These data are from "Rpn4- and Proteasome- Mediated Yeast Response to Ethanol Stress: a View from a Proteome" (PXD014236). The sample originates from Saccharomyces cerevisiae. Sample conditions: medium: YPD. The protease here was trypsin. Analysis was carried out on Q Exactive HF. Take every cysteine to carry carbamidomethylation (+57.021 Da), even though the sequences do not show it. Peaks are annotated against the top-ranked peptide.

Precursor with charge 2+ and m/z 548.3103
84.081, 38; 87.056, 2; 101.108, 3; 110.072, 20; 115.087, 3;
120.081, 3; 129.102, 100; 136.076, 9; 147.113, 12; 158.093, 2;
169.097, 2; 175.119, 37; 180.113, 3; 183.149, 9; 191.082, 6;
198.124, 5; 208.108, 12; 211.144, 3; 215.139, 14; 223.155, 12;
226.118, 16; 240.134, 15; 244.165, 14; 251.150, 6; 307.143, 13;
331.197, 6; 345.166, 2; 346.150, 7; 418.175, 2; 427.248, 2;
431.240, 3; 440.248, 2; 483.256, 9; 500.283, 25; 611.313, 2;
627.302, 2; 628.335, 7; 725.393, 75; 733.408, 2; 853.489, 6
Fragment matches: {"y1 +R": 175.119, "y4 +PLD": 500.283, "y5 +Q": 628.335, "y6 +P": 725.393, "y7 +K": 853.489, "y7++": 427.248, "y1-NH3": 158.093, "y4-NH3": 483.256, "y5-NH3": 611.313, "a2": 215.139, "imm. K-NH3": 84.081, "imm. K": 101.108}
Assignment: LEKPQPLDR, near certain, 99%
Formula: C48H82N14O15
Calculated monoisotopic mass: 1094.6084 Da
Intensity explained: 43%
Cleavages seen: 5 of 8
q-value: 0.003
Organism: Saccharomyces cerevisiae
Precursor neutral mass: 1094.606 Da
Stretches of unproven order: L1-E2, P6-D8